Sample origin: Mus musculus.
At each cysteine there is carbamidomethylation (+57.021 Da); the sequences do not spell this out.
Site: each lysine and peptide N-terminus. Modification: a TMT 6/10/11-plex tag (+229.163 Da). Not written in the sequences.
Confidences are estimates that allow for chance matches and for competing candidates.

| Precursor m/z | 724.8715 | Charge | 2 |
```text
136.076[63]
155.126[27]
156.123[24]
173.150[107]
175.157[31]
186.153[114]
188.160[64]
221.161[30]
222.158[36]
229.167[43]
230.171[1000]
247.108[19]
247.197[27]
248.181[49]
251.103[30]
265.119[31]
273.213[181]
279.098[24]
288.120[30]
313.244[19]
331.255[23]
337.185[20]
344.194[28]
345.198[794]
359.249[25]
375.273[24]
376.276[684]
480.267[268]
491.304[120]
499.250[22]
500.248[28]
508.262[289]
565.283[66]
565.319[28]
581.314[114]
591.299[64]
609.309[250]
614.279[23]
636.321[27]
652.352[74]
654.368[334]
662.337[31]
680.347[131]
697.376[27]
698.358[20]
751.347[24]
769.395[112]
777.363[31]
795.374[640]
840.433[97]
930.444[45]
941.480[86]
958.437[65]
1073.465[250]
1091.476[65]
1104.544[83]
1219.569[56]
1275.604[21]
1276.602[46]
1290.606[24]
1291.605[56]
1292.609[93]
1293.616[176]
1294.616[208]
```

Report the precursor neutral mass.
With 1.00728 as the proton mass, (m/z − 1.00728) × 2 = 1447.728 Da.

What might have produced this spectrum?
N[Deamidated]YTADYDK
Chance of being right: 0.99
Alternative assignments: none found

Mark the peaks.
230.171 [tag ion] | 345.198 [b1+] | 376.276 [y1+] | 795.374 [b5+] | 654.368 [y3+] | 508.262 [b2+] | 480.267 [a2+] | 609.309 [b3+] | 1073.465 [b7+] | 680.347 [b4+] | 491.304 [y2+] | 581.314 [a3+] | 769.395 [y4+] | 840.433 [y5+] | 941.480 [y6+] | 1104.544 [y7+] | 652.352 [a4+] | 958.437 [b6+] | 591.299 [b3-H2O+] | 136.076 [imm(Y)] | 930.444 [a6+] | 265.119 [internal-YT] | 777.363 [b5-H2O+] | 662.337 [b4-H2O+] | 251.103 [internal-DY-CO] | 288.120 [internal-TAD] | 359.249 [y1-NH3+] | 279.098 [internal-DY] | 247.108 [internal-YT-H2O]